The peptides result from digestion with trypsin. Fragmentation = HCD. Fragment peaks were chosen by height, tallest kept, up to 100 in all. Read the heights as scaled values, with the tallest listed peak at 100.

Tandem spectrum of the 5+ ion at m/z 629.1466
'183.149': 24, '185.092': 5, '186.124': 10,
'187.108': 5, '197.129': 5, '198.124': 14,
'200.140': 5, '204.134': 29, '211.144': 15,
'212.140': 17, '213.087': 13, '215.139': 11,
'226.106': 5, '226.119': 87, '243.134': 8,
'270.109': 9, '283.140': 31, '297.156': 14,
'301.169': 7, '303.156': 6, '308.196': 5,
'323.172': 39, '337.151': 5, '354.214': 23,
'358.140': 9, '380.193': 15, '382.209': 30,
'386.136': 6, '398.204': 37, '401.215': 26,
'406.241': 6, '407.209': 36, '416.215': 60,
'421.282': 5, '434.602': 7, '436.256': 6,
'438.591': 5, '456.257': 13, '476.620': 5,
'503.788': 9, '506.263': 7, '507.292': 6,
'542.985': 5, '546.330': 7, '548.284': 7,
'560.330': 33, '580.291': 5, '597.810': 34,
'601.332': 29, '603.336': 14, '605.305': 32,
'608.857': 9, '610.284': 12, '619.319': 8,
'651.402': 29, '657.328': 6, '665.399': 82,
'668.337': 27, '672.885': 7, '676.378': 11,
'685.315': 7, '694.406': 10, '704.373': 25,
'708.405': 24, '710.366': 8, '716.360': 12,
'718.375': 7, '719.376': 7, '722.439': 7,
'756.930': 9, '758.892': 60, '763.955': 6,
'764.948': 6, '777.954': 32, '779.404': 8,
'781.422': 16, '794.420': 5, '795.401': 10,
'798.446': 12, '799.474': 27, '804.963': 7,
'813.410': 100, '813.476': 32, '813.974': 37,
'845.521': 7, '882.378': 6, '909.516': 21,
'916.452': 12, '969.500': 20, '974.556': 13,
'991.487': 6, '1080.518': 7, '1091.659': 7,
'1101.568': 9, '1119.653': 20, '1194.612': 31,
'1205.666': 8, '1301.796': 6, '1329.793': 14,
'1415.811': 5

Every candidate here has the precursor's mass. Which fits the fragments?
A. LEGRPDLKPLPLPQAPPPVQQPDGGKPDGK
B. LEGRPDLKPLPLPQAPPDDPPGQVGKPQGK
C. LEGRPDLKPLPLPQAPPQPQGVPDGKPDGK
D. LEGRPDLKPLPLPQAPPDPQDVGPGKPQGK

LEGRPDLKPLPLPQAPPQPQGVPDGKPDGK, option C. Matched b and y ions per candidate: 22 for A, 19 for B, 28 for C and 19 for D.

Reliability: confident
Assigned peaks:
mz,ion
204.134,y2 +GK
416.215,y4 +PD
601.332,y6 +GK
301.169,y6²⁺
716.360,y7 +D
813.410,y8 +P
407.209,y8²⁺
969.500,y10 +GV
1194.612,y12 +PQ
597.810,y12²⁺
710.366,y14²⁺ +PQ
758.892,y15²⁺ +P
506.263,y15³⁺
243.134,b2 +LE
456.257,b4 +GR
668.337,b6 +PD
781.422,b7 +L
909.516,b8 +K
503.788,b9²⁺ +P
1119.653,b10 +L
560.330,b10²⁺
608.857,b11²⁺ +P
406.241,b11³⁺
1329.793,b12 +L
665.399,b12²⁺
777.954,b14²⁺ +PQ
813.476,b15²⁺ +A
974.556,b18²⁺ +PPQ
186.124,y2-H2O
187.108,y2-NH3
398.204,y4-H2O
795.401,y8-H2O
382.209,b7-H2O²⁺
804.963,b15-NH3²⁺
215.139,a2
1091.659,a10
1301.796,a12
183.149,internal PL-CO
185.092,internal PD-CO
197.129,internal VP
198.124,internal PQ-CO
211.144,internal PL
213.087,internal PD
226.119,internal PQ
270.109,internal PDG
283.140,internal PQG
297.156,internal PQA
308.196,internal PLP
323.172,internal PPQ
421.282,internal PLPL
436.256,internal PLPQ
507.292,internal PLPQA
548.284,internal PPQPQ
605.305,internal PPQPQG
610.284,internal PDGKPD
619.319,internal PQAPPQ
813.974,b15²⁺ iso1